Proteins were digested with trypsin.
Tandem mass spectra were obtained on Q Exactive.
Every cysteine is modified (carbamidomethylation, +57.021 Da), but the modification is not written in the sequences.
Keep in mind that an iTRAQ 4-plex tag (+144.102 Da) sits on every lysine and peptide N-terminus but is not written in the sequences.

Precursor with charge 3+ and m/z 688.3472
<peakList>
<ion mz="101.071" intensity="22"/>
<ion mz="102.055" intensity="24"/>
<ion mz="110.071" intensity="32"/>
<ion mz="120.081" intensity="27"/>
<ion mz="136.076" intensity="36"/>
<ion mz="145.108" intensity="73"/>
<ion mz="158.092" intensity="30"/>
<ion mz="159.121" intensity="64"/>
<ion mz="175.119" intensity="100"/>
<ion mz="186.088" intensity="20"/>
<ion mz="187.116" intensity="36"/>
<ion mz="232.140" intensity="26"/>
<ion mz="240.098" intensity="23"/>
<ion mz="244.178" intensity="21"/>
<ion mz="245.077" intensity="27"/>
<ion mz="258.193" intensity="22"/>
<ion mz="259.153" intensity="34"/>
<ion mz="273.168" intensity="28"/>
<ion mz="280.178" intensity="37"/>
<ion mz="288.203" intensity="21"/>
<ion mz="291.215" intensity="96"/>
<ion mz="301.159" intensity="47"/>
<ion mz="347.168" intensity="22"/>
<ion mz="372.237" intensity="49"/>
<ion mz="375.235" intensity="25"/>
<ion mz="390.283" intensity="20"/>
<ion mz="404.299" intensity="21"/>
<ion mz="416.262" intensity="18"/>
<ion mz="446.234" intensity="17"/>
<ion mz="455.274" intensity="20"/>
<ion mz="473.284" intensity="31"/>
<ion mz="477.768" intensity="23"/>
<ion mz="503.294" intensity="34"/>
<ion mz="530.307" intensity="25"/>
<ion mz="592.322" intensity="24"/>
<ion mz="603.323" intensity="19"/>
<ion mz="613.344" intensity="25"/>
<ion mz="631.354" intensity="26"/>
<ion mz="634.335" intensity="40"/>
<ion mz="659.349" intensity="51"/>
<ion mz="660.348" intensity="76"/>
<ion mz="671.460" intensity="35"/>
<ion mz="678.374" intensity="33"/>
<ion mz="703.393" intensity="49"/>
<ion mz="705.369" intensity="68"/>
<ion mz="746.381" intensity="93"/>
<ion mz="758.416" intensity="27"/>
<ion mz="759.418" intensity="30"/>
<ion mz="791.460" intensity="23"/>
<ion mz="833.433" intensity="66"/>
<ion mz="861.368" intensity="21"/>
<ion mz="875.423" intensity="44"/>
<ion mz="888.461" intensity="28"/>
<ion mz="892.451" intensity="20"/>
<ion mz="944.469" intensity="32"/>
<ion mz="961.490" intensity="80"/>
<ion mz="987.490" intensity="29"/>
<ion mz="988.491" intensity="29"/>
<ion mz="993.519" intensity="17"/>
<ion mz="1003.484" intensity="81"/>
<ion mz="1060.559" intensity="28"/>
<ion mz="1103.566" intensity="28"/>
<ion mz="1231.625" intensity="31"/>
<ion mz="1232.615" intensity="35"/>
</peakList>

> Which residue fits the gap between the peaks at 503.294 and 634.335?
Delta = 131.041; match: methionine (M) (residue mass 131.040).

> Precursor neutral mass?
2062.020 Da, calculated as (m/z − 1.00728) × 3.

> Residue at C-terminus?
It is arginine (R).

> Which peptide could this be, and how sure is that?
NITGTDEQVQQAMQSLR (almost certain)

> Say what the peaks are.
101.071 is imm. Q, 102.055 is imm. E, 145.108 is whole tag, 158.092 is y1-NH3, 175.119 is y1, 245.077 is int DE, 259.153 is b1, 288.203 is y2, 372.237 is b2, 375.235 is y3, 455.274 is b3-H2O, 473.284 is b3, 503.294 is y4, 530.307 is b4, 613.344 is b5-H2O, 631.354 is b5, 634.335 is y5, 705.369 is y6, 746.381 is b6, 833.433 is y7, 875.423 is b7, 944.469 is y8-NH3, 961.490 is y8, 1003.484 is b8, 1060.559 is y9